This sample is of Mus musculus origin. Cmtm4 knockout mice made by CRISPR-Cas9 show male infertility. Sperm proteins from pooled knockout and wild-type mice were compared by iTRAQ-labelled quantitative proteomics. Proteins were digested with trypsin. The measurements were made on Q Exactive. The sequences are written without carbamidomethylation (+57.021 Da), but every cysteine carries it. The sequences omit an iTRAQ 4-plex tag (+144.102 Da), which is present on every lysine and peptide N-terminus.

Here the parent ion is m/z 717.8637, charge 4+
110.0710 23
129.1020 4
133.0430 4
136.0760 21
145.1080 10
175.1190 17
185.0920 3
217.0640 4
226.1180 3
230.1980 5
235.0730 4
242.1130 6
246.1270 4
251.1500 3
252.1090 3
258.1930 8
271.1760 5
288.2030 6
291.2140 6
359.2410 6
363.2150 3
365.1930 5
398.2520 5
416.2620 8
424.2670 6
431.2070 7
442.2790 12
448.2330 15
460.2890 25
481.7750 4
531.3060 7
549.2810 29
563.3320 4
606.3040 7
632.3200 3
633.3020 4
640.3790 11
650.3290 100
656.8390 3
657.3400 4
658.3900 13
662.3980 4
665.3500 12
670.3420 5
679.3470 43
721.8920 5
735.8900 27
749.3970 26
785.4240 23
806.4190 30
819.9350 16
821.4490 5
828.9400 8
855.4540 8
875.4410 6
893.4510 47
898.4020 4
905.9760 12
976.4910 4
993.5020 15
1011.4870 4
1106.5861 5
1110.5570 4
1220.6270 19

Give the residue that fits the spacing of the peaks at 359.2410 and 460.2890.
The interval measures 101.0480 and matches threonine (T), residue mass 101.0477.

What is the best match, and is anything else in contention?
LTTPTYGDLNHLVSATM[Oxidation]SGVTTCLR
Certainty: 0.99

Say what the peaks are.
110.0710 -> Imm-H, 133.0430 -> Imm-C(cam), 136.0760 -> Imm-Y, 145.1080 -> cleaved tag, 175.1190 -> y1, 217.0640 -> int. M[Oxidation]S-H2O, 230.1980 -> a1, 235.0730 -> int. M[Oxidation]S, 251.1500 -> int. HL, 252.1090 -> int. NH, 258.1930 -> b1, 271.1760 -> y2-NH3, 288.2030 -> y2, 359.2410 -> b2, 365.1930 -> int. LNH, 431.2070 -> y3-NH3, 442.2790 -> b3-H2O, 448.2330 -> y3, 460.2890 -> b3, 549.2810 -> y4, 632.3200 -> y5-H2O, 633.3020 -> y5-NH3, 640.3790 -> b5-H2O, 650.3290 -> y5, 658.3900 -> b5, 670.3420 -> b11-H2O²⁺, 679.3470 -> b11²⁺, 735.8900 -> b12²⁺, 749.3970 -> y6, 785.4240 -> b13²⁺, 806.4190 -> y7, 819.9350 -> b14-H2O²⁺, 821.4490 -> b6, 828.9400 -> b14²⁺, 855.4540 -> b15-H2O²⁺, 875.4410 -> y8-H2O, 893.4510 -> y8, 905.9760 -> b16-H2O²⁺, 976.4910 -> y9-CH4SO, 993.5020 -> b8, 1106.5861 -> b9, 1220.6270 -> b10

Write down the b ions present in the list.
b1, b2, b3, b5, b6, b8, b9, b10, b11, b12, b13 and b14.

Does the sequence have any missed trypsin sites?
The peptide contains none.

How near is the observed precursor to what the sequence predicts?
The calculated value is m/z 717.8643, and the resulting error is -0.8 ppm.

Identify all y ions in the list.
y1, y2, y3, y4, y5, y6, y7 and y8.